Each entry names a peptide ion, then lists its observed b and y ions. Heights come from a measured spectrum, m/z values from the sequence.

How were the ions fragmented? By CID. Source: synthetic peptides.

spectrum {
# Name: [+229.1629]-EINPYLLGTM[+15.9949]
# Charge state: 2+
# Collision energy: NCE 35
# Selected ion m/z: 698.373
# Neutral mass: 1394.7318
Mass	RelativeIntensity	Ion
267.101	70	y2
324.122	380	y3
437.206	290	y4
472.297	40	b2
550.291	120	y5
586.340	190	b3
683.393	10	b4
810.407	150	y7
846.456	140	b5
924.450	40	y8
959.540	559	b6
1072.624	999	b7
1129.646	110	b8
1230.693	120	b9
}

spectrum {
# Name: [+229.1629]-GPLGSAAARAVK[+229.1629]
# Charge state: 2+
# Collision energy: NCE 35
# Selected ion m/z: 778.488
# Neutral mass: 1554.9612
Mass	RelativeIntensity	Ion
287.192	333	b1
376.276	954	y1
384.244	76	b2
458.301	45	y7^2
475.344	272	y2
497.328	348	b3
501.816	30	y8^2
505.801	560	b9^2
530.327	45	y9^2
541.319	318	b10^2
546.381	575	y3
554.350	379	b4
586.869	30	y10^2
590.854	545	b11^2
635.396	999	y11^2
641.382	424	b5
702.482	303	y4
712.419	500	b6
773.519	45	y5
783.456	212	b7
844.557	379	y6
854.493	363	b8
915.594	409	y7
1002.626	469	y8
1010.594	303	b9
1059.647	802	y9
1081.632	106	b10
1172.731	121	y10
1180.700	575	b11
1269.784	939	y11
}

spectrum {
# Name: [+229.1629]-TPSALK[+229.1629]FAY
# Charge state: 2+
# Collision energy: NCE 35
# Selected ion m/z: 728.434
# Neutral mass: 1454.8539
Mass	RelativeIntensity	Ion
331.218	370	b1
514.803	30	y7^2
515.303	40	b3
528.845	280	b6^2
563.329	50	y8^2
586.340	60	b4
602.379	410	b7^2
637.897	669	b8^2
699.424	80	b5
757.445	100	y4
870.529	70	y5
941.566	50	y6
1028.598	50	y7
1125.651	999	y8
}

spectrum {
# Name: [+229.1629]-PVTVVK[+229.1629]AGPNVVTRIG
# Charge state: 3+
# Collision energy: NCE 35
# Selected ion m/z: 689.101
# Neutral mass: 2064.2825
Mass	RelativeIntensity	Ion
345.224	83	y3
426.291	291	b2
428.256	42	y8^2
446.272	125	y4
492.285	42	y10^2
527.339	416	b3
541.871	750	b6^2
545.341	250	y5
577.389	583	b7^2
605.900	500	b8^2
626.407	999	b4
644.409	166	y6
654.426	416	b9^2
670.914	541	y11^2
711.448	500	b10^2
720.448	375	y12^2
725.476	250	b5
758.452	83	y7
760.982	624	b11^2
769.983	458	y13^2
810.516	750	b12^2
820.506	957	y14^2
855.505	458	y8
861.040	500	b13^2
870.041	375	y15^2
912.526	666	y9
939.090	83	b14^2
983.563	541	y10
995.633	42	b15^2
1340.821	83	y11
}

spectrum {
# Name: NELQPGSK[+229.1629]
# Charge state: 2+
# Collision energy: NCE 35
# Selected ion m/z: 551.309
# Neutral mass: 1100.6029
Mass	RelativeIntensity	Ion
244.093	120	b2
357.177	230	b3
373.224	40	y5^2
376.276	50	y1
429.766	60	y6^2
463.308	20	y2
485.235	450	b4
520.329	90	y3
617.382	999	y4
726.342	20	b7
745.441	100	y5
858.525	30	y6
}

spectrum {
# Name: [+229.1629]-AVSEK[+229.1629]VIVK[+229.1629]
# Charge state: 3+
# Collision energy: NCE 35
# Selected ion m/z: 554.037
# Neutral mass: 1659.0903
Mass	RelativeIntensity	Ion
188.642	40	y1^2
294.718	60	y3^2
301.207	180	b1
344.252	30	y4^2
376.276	569	y1
400.276	150	b2
475.344	509	y2
487.308	669	b3
522.881	999	y5^2
536.842	779	b6^2
587.402	140	y6^2
588.428	400	y3
593.384	829	b7^2
616.350	240	b4
630.918	340	y7^2
642.918	579	b8^2
680.452	539	y8^2
687.497	240	y4
973.608	10	b5
1072.677	30	b6
1185.761	20	b7
1284.829	20	b8
}

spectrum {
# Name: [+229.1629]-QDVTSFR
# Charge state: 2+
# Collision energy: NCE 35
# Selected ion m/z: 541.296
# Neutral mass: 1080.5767
Mass	RelativeIntensity	Ion
175.119	617	y1
305.171	353	y5^2
322.187	176	y2
358.229	88	b1
362.685	147	y6^2
409.219	235	y3
473.256	588	b2
510.267	881	y4
572.324	940	b3
609.336	764	y5
673.372	823	b4
724.362	147	y6
760.404	999	b5
907.472	881	b6
}

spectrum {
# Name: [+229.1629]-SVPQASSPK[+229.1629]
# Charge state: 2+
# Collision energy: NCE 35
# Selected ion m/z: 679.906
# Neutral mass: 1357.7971
Mass	RelativeIntensity	Ion
317.202	300	b1
376.276	90	y1
416.271	470	b2
423.748	20	y6^2
472.274	100	y7^2
473.328	360	y2
513.323	20	b3
521.808	30	y8^2
560.361	100	y3
641.382	90	b4
647.393	519	y4
712.419	70	b5
718.430	120	y5
799.451	80	b6
846.488	40	y6
886.483	150	b7
943.541	999	y7
983.536	10	b8
1042.609	50	y8
}

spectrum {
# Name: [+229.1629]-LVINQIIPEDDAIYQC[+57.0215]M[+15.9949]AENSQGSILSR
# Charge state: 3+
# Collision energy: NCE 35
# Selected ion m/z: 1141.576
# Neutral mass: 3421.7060
Mass	RelativeIntensity	Ion
375.235	60	y3
442.323	20	b2
488.319	30	y4
555.407	20	b3
575.351	30	y5
632.373	100	y6
669.450	20	b4
734.830	20	y13^2
760.431	60	y7
797.508	60	b5
798.859	30	y14^2
847.463	100	y8
880.391	110	y15^2
910.592	170	b6
936.933	40	y16^2
961.506	140	y9
972.451	20	y17^2
1023.676	999	b7
1029.965	30	y18^2
1087.478	40	y19^2
1090.549	80	y10
1120.729	90	b8
1161.586	70	y11
1200.526	509	y21^2
1249.772	30	b9
1257.068	30	y22^2
1308.621	40	y12
1364.799	20	b10
1377.639	10	y24^2
1468.652	80	y13
1479.826	20	b11
1550.863	40	b12
1596.710	30	y14
1663.947	140	b13
1759.774	40	y15
1827.010	40	b14
1955.069	30	b15
}

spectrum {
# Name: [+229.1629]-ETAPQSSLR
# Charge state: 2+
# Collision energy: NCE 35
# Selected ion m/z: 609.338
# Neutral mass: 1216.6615
Mass	RelativeIntensity	Ion
175.119	100	y1
288.203	40	y2
295.666	30	y5^2
344.193	20	y6^2
359.213	739	b1
375.235	30	y3
430.235	30	y8^2
460.260	180	b2
462.267	40	y4
531.298	619	b3
590.326	110	y5
628.350	90	b4
687.378	370	y6
756.409	200	b5
758.416	180	y7
843.441	140	b6
859.463	999	y8
930.473	170	b7
1043.557	320	b8
}